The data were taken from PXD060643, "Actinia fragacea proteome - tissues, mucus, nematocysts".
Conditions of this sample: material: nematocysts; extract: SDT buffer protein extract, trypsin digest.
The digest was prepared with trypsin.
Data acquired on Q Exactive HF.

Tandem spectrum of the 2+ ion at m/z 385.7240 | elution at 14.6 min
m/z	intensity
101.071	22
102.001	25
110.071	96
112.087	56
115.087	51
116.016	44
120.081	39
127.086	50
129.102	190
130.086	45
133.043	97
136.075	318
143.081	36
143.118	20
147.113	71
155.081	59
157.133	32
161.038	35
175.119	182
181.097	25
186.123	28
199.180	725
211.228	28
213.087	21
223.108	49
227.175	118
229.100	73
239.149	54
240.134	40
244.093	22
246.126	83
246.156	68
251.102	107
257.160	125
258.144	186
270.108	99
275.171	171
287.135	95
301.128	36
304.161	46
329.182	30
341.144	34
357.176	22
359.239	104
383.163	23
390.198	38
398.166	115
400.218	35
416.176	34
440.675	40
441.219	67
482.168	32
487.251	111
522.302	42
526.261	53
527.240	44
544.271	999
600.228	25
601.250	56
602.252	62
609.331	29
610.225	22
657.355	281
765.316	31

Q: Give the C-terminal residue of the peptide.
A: Lysine (K).

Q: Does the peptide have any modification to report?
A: The answer is no.

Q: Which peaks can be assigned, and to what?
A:
147.113  y1 +K
275.171  y2 +Q
390.198  y3 +D
487.251  y4 +P
544.271  y5 +G
657.355  y6 +I
329.182  y6^2
227.175  b2 +II
129.102  y1-H2O
130.086  y1-NH3
257.160  y2-H2O
258.144  y2-NH3
526.261  y5-H2O
527.240  y5-NH3
199.180  a2
127.086  int. GP-CO
155.081  int. GP
213.087  int. PD
244.093  int. DQ
270.108  int. GPD
341.144  int. PDQ
398.166  int. GPDQ
101.071  imm. Q

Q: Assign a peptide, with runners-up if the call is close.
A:
1) IIGPDQK, firm

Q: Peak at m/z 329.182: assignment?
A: m/z 329.182 is assigned as y6^2, that is, the last 6 residues (IGPDQK), charge 2+.